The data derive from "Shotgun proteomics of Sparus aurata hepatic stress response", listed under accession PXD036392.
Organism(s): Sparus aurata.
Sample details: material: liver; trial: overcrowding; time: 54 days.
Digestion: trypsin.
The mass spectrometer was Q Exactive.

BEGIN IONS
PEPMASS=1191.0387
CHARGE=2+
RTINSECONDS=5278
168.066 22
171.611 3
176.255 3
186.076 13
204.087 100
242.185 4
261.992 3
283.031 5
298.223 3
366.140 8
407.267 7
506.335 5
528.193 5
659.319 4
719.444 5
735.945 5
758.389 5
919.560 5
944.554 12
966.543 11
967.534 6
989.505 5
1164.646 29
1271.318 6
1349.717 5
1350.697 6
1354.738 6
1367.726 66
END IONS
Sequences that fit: {"N[Glycan:HexNAc2Hex5]MTVNVVFLK": "90%"}
Calculated monoisotopic mass: 2380.0601 Da
Precursor mass error: +1.1 ppm
Matched intensity: 78%
Cleavages seen: 4 of 9
Observed mass: 2380.063 Da
Residues the ladder does not order: N1-M2, T3-V4, N5-V6, F8-K10
Fragment assignments:
  407.267 y3+
  506.335 y4+
  719.444 y6+
  919.560 y8+
  659.319 b6+
  758.389 b7+
  242.185 y2-H2O+
  168.066 ox HexNAc-2H2O
  186.076 ox HexNAc-H2O
  204.087 ox HexNAc
  366.140 ox HexHexNAc
  528.193 ox Hex2HexNAc
  1164.646 Y0+
  1367.726 Y1+